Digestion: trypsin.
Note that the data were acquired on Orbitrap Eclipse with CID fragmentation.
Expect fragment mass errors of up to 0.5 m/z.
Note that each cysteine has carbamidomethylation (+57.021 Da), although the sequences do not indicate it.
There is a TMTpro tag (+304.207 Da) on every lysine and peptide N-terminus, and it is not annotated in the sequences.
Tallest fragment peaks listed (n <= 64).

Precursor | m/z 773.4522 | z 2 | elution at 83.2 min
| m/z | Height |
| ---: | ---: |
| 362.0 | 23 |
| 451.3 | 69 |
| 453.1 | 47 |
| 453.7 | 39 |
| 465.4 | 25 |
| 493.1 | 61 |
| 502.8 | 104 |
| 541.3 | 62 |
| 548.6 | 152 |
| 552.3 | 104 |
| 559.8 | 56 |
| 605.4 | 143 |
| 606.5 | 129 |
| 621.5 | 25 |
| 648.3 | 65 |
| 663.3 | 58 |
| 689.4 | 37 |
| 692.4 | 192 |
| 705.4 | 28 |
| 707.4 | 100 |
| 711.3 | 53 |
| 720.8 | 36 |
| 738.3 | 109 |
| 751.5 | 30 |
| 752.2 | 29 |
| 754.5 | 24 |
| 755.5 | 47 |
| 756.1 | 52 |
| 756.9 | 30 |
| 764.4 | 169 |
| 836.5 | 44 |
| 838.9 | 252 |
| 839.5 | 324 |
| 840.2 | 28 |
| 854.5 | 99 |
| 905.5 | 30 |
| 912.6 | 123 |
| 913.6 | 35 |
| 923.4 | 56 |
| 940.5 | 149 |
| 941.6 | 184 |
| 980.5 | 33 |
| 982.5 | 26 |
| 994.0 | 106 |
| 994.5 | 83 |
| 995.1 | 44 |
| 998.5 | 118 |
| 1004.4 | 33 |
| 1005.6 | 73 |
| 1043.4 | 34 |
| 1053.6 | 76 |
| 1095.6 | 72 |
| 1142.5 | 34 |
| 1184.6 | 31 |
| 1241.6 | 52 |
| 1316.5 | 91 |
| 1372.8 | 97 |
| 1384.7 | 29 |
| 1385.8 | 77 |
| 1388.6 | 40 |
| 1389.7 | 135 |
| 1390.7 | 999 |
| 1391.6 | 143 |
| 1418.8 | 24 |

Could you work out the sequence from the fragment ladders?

The neutral mass calculated from the precursor m/z 773.4522 and charge 2+ is 1544.890 Da.

y ladder, read from the C-terminal end, beginning with water plus a proton (19.018):
y1 451.3: +432.3 = K(+304.21)
y2 548.6: +97.3 = P
y3 605.4: +56.8 = G
y4 692.4: +87.0 = S
y5 839.5: +147.1 = F
y6 940.5: +101.0 = T
y7 1053.6: +113.1 = L/I
y8 1184.6: +131.0 = M
End of the y ladder to MH+: 361.3 = G with the terminal +304.21

Take a proton (1.007) as the start and read the b series from the N-terminus:
b ion 707.4: +706.4 = a gap (residues unknown)
b ion 854.5: +147.1 = F
b ion 941.6: +87.1 = S
b ion 998.5: +56.9 = G
b ion 1095.6: +97.1 = P
How far from the last b ion to MH+ minus water? 432.3 = K(+304.21)

The match is the peptide GMLTFSGPK. Its calculated mass is 1544.888 Da. These steps cannot tell L from I.

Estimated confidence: confident
Fragment annotation: 451.3 is y_1 | 465.4 is a_2 | 548.6 is y_2 | 605.4 is y_3 | 689.4 is b_4-H2O | 692.4 is y_4 | 707.4 is b_4 | 764.4 is parent-H2O++ | 836.5 is b_5-H2O | 839.5 is y_5 | 854.5 is b_5 | 940.5 is y_6 | 941.6 is b_6 | 980.5 is b_7-H2O | 998.5 is b_7 | 1053.6 is y_7 | 1095.6 is b_8 | 1184.6 is y_8